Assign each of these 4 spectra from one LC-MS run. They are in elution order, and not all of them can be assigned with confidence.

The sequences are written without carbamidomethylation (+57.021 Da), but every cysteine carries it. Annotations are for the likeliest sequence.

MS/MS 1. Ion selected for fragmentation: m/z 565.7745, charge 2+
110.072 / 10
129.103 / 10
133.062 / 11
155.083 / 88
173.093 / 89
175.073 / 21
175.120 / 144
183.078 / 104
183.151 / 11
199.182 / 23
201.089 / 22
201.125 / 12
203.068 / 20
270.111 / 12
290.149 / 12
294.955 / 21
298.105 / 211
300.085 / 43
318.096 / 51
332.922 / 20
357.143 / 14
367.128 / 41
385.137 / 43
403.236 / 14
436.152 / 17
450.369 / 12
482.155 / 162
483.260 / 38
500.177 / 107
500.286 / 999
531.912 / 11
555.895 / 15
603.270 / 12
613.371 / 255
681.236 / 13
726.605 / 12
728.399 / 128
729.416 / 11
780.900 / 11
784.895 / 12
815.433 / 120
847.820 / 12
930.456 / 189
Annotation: 175.120 = y1 +R; 290.149 = y2 +D; 403.236 = y3 +L; 500.286 = y4 +P; 613.371 = y5 +I; 728.399 = y6 +D; 815.433 = y7 +S; 930.456 = y8 +D; 201.089 = b2 +Q(+0.98)A; 483.260 = y4-NH3; 183.078 = b2-H2O; 298.105 = b3-H2O; 385.137 = b4-H2O; 173.093 = a2; 175.073 = internal DS-CO; 203.068 = internal DS; 300.085 = internal DSD-H2O; 318.096 = internal DSD
Possible identities:
1) Q(+0.98)ADSDIPLDR: 99%

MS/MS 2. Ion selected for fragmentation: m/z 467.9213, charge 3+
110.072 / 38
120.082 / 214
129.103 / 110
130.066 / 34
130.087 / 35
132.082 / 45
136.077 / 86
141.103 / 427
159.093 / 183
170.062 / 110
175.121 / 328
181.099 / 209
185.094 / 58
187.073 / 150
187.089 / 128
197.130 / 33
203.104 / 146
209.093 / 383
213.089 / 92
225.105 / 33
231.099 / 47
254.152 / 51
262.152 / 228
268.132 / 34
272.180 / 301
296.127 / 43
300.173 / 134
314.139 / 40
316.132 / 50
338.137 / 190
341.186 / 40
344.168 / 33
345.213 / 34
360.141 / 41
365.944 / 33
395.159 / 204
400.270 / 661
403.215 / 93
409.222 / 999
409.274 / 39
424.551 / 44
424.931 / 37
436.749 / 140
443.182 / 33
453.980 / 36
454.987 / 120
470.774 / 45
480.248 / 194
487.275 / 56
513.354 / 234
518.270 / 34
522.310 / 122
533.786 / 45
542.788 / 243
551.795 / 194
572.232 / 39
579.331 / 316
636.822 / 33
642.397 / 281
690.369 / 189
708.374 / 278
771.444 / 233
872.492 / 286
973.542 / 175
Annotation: 175.121 = y1 +R; 400.270 = y3 +PK; 513.354 = y4 +I; 642.397 = y5 +E; 771.444 = y6 +E; 872.492 = y7 +T; 436.749 = y7 2+; 973.542 = y8 +T; 487.275 = y8 2+; 551.795 = y9 2+ +Q(+0.98); 300.173 = b2 +LW; 542.788 = y9-H2O 2+; 272.180 = a2; 360.141 = internal TEE; 159.093 = imm W
Possible identities:
1) LWQ(+0.98)TTEEIPKR: 99%
Likely interfering peptide: EPEGIFSR (2+, m/z 467.74): 262.152 = y2; 409.222 = y3; 522.310 = y4; 579.331 = y5; 708.374 = y6

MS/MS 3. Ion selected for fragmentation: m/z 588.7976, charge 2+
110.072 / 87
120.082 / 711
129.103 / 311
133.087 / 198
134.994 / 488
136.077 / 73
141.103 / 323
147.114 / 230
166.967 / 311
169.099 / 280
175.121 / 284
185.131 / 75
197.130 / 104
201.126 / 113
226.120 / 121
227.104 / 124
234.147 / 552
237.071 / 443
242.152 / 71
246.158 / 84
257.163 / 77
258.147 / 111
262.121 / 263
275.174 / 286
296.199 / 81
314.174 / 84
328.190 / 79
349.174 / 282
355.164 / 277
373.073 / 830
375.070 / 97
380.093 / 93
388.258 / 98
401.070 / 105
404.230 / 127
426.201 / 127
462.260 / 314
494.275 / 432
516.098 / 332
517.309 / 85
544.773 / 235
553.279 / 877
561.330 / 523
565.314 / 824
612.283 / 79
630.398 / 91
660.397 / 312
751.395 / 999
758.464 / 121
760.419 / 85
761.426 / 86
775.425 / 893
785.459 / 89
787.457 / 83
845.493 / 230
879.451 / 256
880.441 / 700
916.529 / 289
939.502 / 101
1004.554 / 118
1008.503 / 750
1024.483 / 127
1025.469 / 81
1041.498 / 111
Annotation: 175.121 = y1 +R; 246.158 = y2 +A; 494.275 = y4 +TF; 565.314 = y5 +A; 751.395 = y6 +W; 880.441 = y7 +Q(+0.98); 1008.503 = y8 +Q; 553.279 = y9 2+ +P; 169.099 = b2 +AP; 426.201 = b4 +QQ(+0.98); 612.283 = b5 +W; 141.103 = a2; 355.164 = internal PQQ(+0.98); 120.082 = imm F
Possible identities:
1) APQQ(+0.98)WATFAR: 65%
2) APQ(+0.98)QWATFAR: 35%

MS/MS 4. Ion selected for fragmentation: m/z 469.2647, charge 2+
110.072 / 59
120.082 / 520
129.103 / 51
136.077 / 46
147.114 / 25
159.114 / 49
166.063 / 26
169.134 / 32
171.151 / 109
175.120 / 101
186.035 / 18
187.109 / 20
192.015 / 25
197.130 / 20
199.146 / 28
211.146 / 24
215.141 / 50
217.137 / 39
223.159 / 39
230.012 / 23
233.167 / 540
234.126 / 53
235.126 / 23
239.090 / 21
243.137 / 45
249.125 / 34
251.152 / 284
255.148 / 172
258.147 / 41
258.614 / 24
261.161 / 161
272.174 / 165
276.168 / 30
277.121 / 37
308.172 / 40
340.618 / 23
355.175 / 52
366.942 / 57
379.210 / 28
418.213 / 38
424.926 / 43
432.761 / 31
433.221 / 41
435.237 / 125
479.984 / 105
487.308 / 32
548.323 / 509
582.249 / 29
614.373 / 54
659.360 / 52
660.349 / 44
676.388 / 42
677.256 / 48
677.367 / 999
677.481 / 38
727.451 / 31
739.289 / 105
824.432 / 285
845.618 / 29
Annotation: 175.120 = y1 +R; 272.174 = y2 +P; 435.237 = y3 +Y; 548.323 = y4 +L; 677.367 = y5 +Q(+0.98); 824.432 = y6 +F; 261.161 = b2 +LF; 255.148 = y2-NH3; 418.213 = y3-NH3; 233.167 = a2; 215.141 = internal Q(+0.98)L-CO; 243.137 = internal Q(+0.98)L; 249.125 = internal FQ(+0.98)-CO; 277.121 = internal FQ(+0.98); 120.082 = imm F; 136.077 = imm Y
Possible identities:
1) LFQ(+0.98)LYPR: 99%

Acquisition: Organism: Homo sapiens. Cleaved with trypsin. MS/MS fragmentation: HCD.